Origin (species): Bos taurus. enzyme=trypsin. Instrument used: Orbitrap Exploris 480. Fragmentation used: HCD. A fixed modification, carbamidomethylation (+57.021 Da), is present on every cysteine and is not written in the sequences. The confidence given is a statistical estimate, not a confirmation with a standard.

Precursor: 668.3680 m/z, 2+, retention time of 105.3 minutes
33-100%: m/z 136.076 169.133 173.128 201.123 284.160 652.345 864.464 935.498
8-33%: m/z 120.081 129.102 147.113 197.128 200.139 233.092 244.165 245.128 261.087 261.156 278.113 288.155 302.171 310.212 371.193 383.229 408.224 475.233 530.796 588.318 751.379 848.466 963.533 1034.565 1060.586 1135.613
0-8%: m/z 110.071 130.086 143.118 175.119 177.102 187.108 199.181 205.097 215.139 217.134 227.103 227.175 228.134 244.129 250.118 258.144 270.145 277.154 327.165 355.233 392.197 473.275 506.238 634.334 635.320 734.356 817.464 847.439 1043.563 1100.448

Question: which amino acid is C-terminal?
Lysine, K.

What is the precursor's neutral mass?
(m/z − 1.00728) × 2 = 1334.721 Da.

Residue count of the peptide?
12 amino acid residues.

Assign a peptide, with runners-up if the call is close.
{"SITVSPVPFFNK": 0.99}

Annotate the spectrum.
173.128 = a2, 652.345 = y5, 201.123 = b2, 169.133 = int PV-28, 284.160 = b3-18, 935.498 = y8, 197.128 = int PV, 848.466 = y7, 120.081 = F immonium, 302.171 = b3, 129.102 = y1-18, 261.156 = y2, 588.318 = int PVPFF, 383.229 = b4-18, 1135.613 = y10, 245.128 = int PF, 408.224 = y3, 147.113 = y1, 288.155 = int TVS, 1034.565 = y9, 635.320 = y5-17, 392.197 = int PFF, 187.108 = int VS, 130.086 = y1-17, 506.238 = int PFFN, 215.139 = int IT, 217.134 = int PF-28, 270.145 = int TVS-18, 244.129 = y2-17

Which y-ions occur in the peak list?
y1, y2, y3, y5, y7, y8, y9 and y10.

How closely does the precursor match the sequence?
Taking 668.3690 as the calculated m/z, the error equals -1.5 ppm.